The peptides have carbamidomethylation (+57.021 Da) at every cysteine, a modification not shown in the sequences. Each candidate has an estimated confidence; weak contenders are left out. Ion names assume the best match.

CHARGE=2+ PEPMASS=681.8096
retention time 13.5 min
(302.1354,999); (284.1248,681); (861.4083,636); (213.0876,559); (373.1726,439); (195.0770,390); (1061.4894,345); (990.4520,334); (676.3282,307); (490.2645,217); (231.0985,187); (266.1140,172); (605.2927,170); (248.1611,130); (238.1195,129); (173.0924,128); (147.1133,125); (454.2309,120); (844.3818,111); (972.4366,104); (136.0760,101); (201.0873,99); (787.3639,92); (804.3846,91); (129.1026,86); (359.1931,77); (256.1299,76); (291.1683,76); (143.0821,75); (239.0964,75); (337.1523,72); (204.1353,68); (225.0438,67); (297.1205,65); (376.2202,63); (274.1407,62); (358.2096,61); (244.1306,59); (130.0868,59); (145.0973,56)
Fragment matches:
  129.1026 y(1)-H2O+
  130.0868 y(1)-NH3+
  143.0821 internal-AA
  145.0973 internal-TA-CO
  147.1133 y(1)+
  173.0924 internal-TA
  201.0873 internal-AE
  213.0876 b(2)-H2O+
  231.0985 b(2)+
  244.1306 internal-TAA
  248.1611 y(2)+
  274.1407 a(3)+
  284.1248 b(3)-H2O+
  302.1354 b(3)+
  358.2096 y(3)-H2O+
  359.1931 y(3)-NH3+
  373.1726 b(4)+
  376.2202 y(3)+
  490.2645 y(4)+
  605.2927 y(5)+
  676.3282 y(6)+
  787.3639 y(7)-NH3+
  804.3846 y(7)+
  844.3818 y(8)-NH3+
  861.4083 y(8)+
  972.4366 y(9)-H2O+
  990.4520 y(9)+
  1061.4894 y(10)+
Putative peptide: [Acetyl]-STAAEGQADNQTK
Probability correct: 99%
Lower-ranked matches: none
Mods: acetylation on the N-terminus
Calculated mass: 1361.6059 Da
Mass error: -0.9 ppm
Bonds covered: 11 of 12
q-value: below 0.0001
Residues the ladder does not order: S1-T2

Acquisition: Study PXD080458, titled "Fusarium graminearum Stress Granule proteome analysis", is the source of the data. The sample originates from Fusarium graminearum. Recorded for this sample: extract: stress granule-enriched fraction. Proteins were subjected to digestion with trypsin. Spectra from Q Exactive.